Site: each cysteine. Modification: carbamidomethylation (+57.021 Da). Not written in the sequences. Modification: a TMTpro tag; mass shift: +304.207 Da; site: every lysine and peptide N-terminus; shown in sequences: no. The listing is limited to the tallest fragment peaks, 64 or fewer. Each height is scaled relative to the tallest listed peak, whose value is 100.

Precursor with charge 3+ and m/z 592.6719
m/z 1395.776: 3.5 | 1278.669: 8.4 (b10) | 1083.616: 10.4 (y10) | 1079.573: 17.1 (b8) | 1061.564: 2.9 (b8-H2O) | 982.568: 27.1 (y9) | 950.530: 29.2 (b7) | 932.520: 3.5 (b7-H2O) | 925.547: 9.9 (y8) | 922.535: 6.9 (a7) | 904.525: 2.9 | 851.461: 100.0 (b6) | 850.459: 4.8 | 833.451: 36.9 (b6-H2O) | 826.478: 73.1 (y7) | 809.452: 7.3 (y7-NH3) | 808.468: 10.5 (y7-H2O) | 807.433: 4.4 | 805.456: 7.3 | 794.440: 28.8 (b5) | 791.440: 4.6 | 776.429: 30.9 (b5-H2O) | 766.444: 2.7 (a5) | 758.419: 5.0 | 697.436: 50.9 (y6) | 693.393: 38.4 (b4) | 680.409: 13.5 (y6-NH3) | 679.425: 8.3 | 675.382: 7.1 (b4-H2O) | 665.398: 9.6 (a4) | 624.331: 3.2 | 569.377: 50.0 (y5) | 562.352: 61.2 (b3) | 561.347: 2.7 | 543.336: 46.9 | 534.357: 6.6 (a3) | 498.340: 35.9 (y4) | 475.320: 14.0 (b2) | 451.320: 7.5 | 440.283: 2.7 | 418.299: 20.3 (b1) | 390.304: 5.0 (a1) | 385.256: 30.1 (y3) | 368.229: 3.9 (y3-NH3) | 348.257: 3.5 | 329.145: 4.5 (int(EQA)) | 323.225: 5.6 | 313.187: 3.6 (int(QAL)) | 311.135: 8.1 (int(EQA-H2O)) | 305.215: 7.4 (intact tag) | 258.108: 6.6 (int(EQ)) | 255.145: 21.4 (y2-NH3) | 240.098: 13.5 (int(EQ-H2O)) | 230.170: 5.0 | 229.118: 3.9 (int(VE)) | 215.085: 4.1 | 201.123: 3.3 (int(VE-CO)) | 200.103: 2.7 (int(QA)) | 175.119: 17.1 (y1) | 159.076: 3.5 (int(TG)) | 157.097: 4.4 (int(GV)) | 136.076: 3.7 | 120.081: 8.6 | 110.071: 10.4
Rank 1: IGSMTGVEQALLPR (99%)
Mass error: +0.2 ppm | Share of listed intensity explained: 85% | Bond coverage: 12 of 13 | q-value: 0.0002 | Observed mass: 1774.994 Da

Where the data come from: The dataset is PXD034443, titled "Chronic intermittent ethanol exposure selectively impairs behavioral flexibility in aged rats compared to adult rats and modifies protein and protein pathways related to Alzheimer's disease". The sample is from Rattus norvegicus. The sample: material: hippocampus; time: young adult (8 weeks old at start); tmt mix: ethanol gavage and water gavage rats; fraction: 10. Cleavage enzyme: trypsin. What were the spectra measured on? Q Exactive HF.